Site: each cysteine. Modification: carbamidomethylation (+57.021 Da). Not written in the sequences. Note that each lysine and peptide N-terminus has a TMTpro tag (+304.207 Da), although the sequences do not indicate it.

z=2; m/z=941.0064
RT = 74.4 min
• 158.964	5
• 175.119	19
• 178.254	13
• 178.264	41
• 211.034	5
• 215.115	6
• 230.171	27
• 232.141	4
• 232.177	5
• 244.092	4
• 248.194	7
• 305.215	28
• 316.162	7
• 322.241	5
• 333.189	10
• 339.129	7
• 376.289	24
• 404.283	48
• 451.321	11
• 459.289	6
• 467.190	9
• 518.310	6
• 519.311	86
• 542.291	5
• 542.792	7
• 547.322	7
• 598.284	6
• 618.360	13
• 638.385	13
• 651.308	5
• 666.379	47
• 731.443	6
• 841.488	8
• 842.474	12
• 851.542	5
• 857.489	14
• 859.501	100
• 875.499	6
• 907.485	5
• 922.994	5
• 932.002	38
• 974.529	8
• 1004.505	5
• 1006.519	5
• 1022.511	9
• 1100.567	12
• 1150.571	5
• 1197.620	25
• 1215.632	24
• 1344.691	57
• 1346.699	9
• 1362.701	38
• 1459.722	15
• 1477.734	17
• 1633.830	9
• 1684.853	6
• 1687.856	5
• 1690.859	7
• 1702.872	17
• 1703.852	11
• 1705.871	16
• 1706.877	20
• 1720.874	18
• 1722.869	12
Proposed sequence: VDFP(ox)QDQLATLTGR
Confidence: 0.70
Not ruled out: none in contention
Precursor neutral mass: 1879.998 Da
Interpreted peaks: [(175.119, "y1"), (215.115, "y2-NH3"), (232.141, "y2"), (244.092, "internal QD"), (305.215, "intact tag"), (316.162, "y3-NH3"), (333.189, "y3"), (376.289, "a1"), (404.283, "b1"), (519.311, "b2"), (542.792, "y10-H2O 2+"), (547.322, "y5"), (598.284, "internal P(ox)QDQL"), (618.360, "y6"), (638.385, "a3"), (666.379, "b3"), (731.443, "y7"), (841.488, "y8-H2O"), (842.474, "y8-NH3"), (859.501, "y8"), (907.485, "b5"), (932.002, "parent-H2O 2+"), (974.529, "y9"), (1004.505, "b6-H2O"), (1022.511, "b6"), (1150.571, "b7"), (1197.620, "y11-H2O"), (1215.632, "y11"), (1344.691, "y12-H2O"), (1362.701, "y12"), (1459.722, "y13-H2O"), (1477.734, "y13")]

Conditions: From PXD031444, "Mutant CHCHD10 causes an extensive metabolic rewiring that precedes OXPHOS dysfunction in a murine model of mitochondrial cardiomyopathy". Sample origin: Mus musculus. The study asks how mutant CHCHD10 drives metabolic rewiring and the mitochondrial integrated stress response in the heart before bioenergetic failure. Heart tissue from CHCHD10 knock-in mutant mice and wild-type controls was profiled by proteomics. Digested with trypsin. The measurements used Orbitrap Fusion Lumos as the mass spectrometer and HCD for fragmentation.